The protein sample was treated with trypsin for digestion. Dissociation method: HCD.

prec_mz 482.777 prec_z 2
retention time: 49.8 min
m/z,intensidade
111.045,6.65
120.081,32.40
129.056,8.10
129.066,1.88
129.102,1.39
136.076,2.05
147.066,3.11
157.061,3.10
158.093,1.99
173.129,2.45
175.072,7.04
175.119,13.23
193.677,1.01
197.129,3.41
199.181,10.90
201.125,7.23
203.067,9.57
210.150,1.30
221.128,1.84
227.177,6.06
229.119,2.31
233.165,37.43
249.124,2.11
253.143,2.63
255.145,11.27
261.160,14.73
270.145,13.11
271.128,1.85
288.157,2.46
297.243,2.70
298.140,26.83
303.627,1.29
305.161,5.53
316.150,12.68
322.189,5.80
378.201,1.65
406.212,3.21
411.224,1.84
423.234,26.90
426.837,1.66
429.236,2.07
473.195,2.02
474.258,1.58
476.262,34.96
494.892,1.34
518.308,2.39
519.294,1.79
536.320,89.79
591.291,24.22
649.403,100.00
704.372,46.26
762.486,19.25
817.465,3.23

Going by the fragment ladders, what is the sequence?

The precursor's neutral mass is 963.539 Da, given m/z 482.777 and charge 2+.

For the y series, read from the C-terminus and start from water plus a proton (19.018):
y1 175.119: +156.101 = R
y2 322.189: +147.070 = F
y3 423.234: +101.045 = T
y4 536.320: +113.086 = L/I
y5 649.403: +113.083 = L/I
y6 762.486: +113.083 = L/I
Remainder from the last y ion to MH+: 202.06 = a gap consistent with A + M, or D + S

In the b series, reading runs from the N-terminus and begins at a proton (1.007):
b2 203.067: +202.060 = a gap consistent with A + M, or D + S
b3 316.150: +113.083 = L/I
b4 429.236: +113.086 = L/I

What the steps support is <gap 202.060>LLLTFR; they leave the rest open. Any L could be I.

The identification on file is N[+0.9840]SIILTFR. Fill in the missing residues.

202.060 Da is N[+0.9840]S, whose residues add up to 202.059.
Peptide mass: 963.539 Da (calculated).

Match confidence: confident
Peak identities: 120.081 immonium F; 158.093 y1-NH3; 173.129 int SI-CO; 175.072 a2; 175.119 y1; 199.181 int II-CO; 201.125 int SI; 203.067 b2; 221.128 int TF-CO; 227.177 int II; 249.124 int TF; 288.157 a3; 298.140 b3-H2O; 305.161 y2-NH3; 316.150 b3; 322.189 y2; 406.212 y3-NH3; 411.224 b4-H2O; 423.234 y3; 429.236 b4; 474.258 precursor-NH3++; 518.308 y4-H2O; 519.294 y4-NH3; 536.320 y4; 649.403 y5; 762.486 y6